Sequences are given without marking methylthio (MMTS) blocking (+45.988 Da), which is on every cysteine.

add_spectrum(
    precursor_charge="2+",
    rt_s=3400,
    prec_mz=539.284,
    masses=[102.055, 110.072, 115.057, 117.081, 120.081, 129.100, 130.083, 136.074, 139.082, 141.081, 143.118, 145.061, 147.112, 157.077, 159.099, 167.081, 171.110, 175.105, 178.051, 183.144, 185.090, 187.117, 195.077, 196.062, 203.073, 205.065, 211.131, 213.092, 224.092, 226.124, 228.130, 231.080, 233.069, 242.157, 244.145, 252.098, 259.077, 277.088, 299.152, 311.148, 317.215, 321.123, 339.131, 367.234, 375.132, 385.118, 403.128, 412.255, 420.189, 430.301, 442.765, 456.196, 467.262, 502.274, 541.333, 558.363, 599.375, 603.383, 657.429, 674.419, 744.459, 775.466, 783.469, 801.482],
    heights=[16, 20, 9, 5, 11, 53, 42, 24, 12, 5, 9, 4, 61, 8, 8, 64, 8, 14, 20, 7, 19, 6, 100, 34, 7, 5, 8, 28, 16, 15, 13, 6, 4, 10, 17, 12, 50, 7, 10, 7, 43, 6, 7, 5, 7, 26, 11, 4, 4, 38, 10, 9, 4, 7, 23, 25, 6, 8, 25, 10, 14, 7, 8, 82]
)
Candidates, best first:
1. EM(ox)GSVQLGIK 99%
Formula: C45H80N12O16S
Theoretical neutral mass: 1076.5536 Da
Explained intensity: 35%
Bond coverage: 7 of 9
Peak annotations: a1 (102.055); y1 (147.112); b2-18 (259.077); b2 (277.088); y3 (317.215); b4-18 (403.128); internal QLGI (412.255); y4 (430.301); y5-17 (541.333); y5 (558.363); y6 (657.429); y7 (744.459); y8-18 (783.469); y8 (801.482)

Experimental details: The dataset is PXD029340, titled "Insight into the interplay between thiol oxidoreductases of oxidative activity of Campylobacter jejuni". organism=Campylobacter jejuni subsp. jejuni 81116. The study characterises the oxidative Dsb disulfide-bond system of Campylobacter jejuni, combining structural and biochemical work on two monomeric DsbA proteins. Comparative proteomics of periplasmic extracts compared wild-type cells with a double mutant lacking DsbA1 and C8J_1298, with three biological replicates each, to identify Dsb substrates. Experimental condition: strain: 81116; genome: CP000814; material: cells; extract: periplasmic proteins (osmotic shock, TCA precipitation); medium: BHI with 5% fetal bovine serum; time: 16-18 h; setting: microaerobic, 37 °C. Protease for the digest: trypsin. The instrument used was Q Exactive.